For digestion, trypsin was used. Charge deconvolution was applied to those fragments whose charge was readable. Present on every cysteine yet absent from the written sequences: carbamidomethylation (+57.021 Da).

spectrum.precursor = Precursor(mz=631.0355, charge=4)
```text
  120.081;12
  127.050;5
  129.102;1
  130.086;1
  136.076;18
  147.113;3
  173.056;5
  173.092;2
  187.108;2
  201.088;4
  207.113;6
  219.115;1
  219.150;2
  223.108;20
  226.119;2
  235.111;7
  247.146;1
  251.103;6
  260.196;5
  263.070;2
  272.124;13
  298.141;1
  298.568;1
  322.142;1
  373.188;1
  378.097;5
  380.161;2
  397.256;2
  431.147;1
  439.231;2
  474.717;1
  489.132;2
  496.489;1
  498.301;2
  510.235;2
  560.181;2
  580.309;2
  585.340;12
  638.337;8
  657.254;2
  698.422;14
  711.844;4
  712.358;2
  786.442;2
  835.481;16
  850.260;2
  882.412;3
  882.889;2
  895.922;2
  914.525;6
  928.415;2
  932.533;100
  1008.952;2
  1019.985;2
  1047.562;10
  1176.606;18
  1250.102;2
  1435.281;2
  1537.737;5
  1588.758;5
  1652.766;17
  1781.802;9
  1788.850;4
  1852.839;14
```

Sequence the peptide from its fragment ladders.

The precursor's neutral mass is 2520.113 Da, given m/z 631.0355 and charge 4+.

The y series is read from the C-terminus and starts from water plus a proton (19.018):
y1 147.113: +128.095 = K
y2 260.196: +113.083 = L/I
y3 397.256: +137.060 = H
y4 498.301: +101.045 = T
y5 585.340: +87.039 = S
y6 698.422: +113.082 = L/I
y7 835.481: +137.059 = H
y8 932.533: +97.052 = P
y9 1047.562: +115.029 = D
y10 1176.606: +129.044 = E
y(n) 1537.737: +361.131 = a gap that this step does not resolve
y(n) 1652.766: +115.029 = D
y(n) 1781.802: +129.036 = E
y(n) 1852.839: +71.037 = A
Step from the last y ion to MH+: 668.28 = a gap that this step does not resolve

For the b series, read from the N-terminus and start from a proton (1.007):
b2 173.056: +172.049 = possibly D + G
b3 272.124: +99.068 = V

Given the precursor mass, the b ion at 272.124 and the y ion at 1852.839 break bonds that are 397.16 apart: a gap that this step does not resolve

So far the sequence reads (172.049 Da)V(397.16 Da)AED(361.131 Da)EDPHLSTHLK, with masses in place of the unread parts. L = Leu or Ile.

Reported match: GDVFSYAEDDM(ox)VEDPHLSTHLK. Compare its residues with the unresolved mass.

172.049 = GD (calculated 172.048)
397.16 = FSY (calculated 397.164)
361.131 = DM(ox)V (calculated 361.131)
Its calculated mass is 2520.111 Da, and the precursor gives 2520.113.

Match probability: 0.99
Annotation: 932.533 -> y(8), 223.108 -> int. SY-CO, 1176.606 -> y(10), 136.076 -> imm. Y, 1652.766 -> y(14), 835.481 -> y(7), 1852.839 -> y(16), 698.422 -> y(6), 272.124 -> b(3), 120.081 -> imm. F, 585.340 -> y(5), 1047.562 -> y(9), 1781.802 -> y(15), 638.337 -> y(11)^2+, 251.103 -> int. SY, 914.525 -> y(8)-H2O, 173.056 -> b(2), 378.097 -> int. DDM(ox), 260.196 -> y(2), 1588.758 -> y(14)-CH4SO, 1537.737 -> y(13), 201.088 -> int. AE, 1788.850 -> y(16)-CH4SO, 147.113 -> y(1), 882.412 -> y(15)-H2O^2+, 219.150 -> int. VF-CO, 173.092 -> int. AE-CO, 498.301 -> y(4), 263.070 -> int. DM(ox), 439.231 -> int. HLST, 882.889 -> y(15)-NH3^2+, 397.256 -> y(3), 322.142 -> int. SYA, 129.102 -> y(1)-H2O, 247.146 -> int. VF, 130.086 -> y(1)-NH3